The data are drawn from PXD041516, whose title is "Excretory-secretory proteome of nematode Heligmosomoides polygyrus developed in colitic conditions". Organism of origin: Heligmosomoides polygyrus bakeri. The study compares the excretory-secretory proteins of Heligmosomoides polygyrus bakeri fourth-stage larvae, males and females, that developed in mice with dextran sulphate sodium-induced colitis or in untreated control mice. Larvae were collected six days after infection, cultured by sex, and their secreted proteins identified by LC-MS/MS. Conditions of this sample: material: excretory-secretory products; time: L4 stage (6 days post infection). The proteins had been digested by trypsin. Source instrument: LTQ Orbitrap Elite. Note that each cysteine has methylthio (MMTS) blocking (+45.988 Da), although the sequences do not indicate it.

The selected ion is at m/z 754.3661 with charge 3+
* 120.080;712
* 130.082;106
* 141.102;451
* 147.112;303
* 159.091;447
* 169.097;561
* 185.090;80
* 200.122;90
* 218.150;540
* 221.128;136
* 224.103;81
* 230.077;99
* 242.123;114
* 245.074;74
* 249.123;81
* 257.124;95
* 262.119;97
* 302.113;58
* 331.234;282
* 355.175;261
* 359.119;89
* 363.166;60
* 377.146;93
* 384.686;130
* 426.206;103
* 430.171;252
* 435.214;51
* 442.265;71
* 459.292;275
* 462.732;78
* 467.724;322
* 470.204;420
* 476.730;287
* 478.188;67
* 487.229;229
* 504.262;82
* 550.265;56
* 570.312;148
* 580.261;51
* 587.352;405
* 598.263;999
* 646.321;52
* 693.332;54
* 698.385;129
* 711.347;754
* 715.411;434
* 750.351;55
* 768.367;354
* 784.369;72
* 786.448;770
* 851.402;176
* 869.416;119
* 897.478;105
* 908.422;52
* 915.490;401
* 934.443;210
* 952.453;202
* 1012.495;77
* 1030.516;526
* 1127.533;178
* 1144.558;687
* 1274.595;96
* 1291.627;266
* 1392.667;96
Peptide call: [+26.0157]-AAWDQLGTTFNDEAQQQLAK (85%)
Theoretical neutral mass: 2260.0760 Da; Explained intensity: 83%; Order taken from the database: A1-A2
Explained peaks:
120.080 → F immonium
141.102 → a2
147.112 → y1
159.091 → W immonium
169.097 → b2
218.150 → y2
221.128 → int. TF-CO
230.077 → int. ND
249.123 → int. TF
257.124 → int. QQ
262.119 → int. FN
302.113 → int. WD
331.234 → y3
355.175 → b3
359.119 → int. NDE
363.166 → int. TFN
377.146 → int. FND
430.171 → int. WDQ
442.265 → y4-NH3
459.292 → y4
470.204 → b4
587.352 → y5
598.263 → b5
646.321 → y11++
693.332 → b6-H2O
698.385 → y6-NH3
711.347 → b6
715.411 → y6
750.351 → b7-H2O
768.367 → b7
786.448 → y7
851.402 → b8-H2O
869.416 → b8
897.478 → y8-H2O
915.490 → y8
952.453 → b9-H2O
1030.516 → y9
1127.533 → y10-NH3
1144.558 → y10
1274.595 → y11-NH3
1291.627 → y11
1392.667 → y12